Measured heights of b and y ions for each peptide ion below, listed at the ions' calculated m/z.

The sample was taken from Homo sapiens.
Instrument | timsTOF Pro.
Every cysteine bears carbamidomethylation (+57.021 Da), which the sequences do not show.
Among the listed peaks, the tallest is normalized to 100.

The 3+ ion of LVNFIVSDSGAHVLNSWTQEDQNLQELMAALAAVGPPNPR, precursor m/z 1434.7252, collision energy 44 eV
580.320 48 y5
637.342 100 y6
736.410 14 y7
807.447 27 y8
878.484 9 y9
1133.643 13 y12
1585.267 4 b28++

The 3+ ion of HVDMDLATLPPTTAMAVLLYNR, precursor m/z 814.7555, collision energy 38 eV
452.225 48 y3
547.271 49 b10++
565.309 44 y4
598.229 54 b5
675.366 47 y12++
678.393 39 y5
696.845 34 b13++
711.313 32 b6
723.892 100 y13++
732.364 22 b14++
777.462 32 y6
780.434 21 y14++
782.350 48 b7
833.402 35 b16++
848.499 14 y7
883.398 32 b8
939.479 21 b18++
979.539 19 y8
980.532 28 y18++
996.482 17 b9
1050.576 29 y9
1252.672 23 y11
1463.720 39 b14

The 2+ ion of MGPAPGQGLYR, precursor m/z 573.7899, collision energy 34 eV
286.122 100 b3
693.368 67 y6
790.421 63 y7
861.458 34 y8
958.510 48 y9
1015.532 13 y10

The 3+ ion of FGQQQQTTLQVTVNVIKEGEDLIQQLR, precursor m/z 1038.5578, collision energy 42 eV
461.214 59 b4
717.331 69 b6
1041.581 62 y18++
1098.123 78 y19++
1199.171 100 y21++
1263.200 50 y22++
1391.259 61 y24++
1441.801 39 y12

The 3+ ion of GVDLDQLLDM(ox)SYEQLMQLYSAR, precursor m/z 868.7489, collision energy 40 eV
333.188 100 y3
496.251 50 y4
628.294 90 b6
737.394 63 y6
741.378 22 b7
854.462 29 b8
868.435 45 y7
932.434 91 y15++
969.489 26 b9
981.519 42 y8
1238.620 22 y10

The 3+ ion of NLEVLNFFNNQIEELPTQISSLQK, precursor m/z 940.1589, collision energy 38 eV
228.134 68 b2
357.177 58 b3
456.245 70 b4
475.287 60 y4
501.285 43 y9++
557.827 100 y10++
562.320 54 y5
569.329 66 b5
675.404 29 y6
683.372 41 b6
743.412 79 y13++
803.462 28 y7
830.441 36 b7
904.510 12 y8
977.509 46 b8
1001.563 54 y9
1114.647 30 y10
1231.650 35 y21++
1243.689 30 y11
1333.654 60 b11
1372.732 23 y12
1446.738 42 b12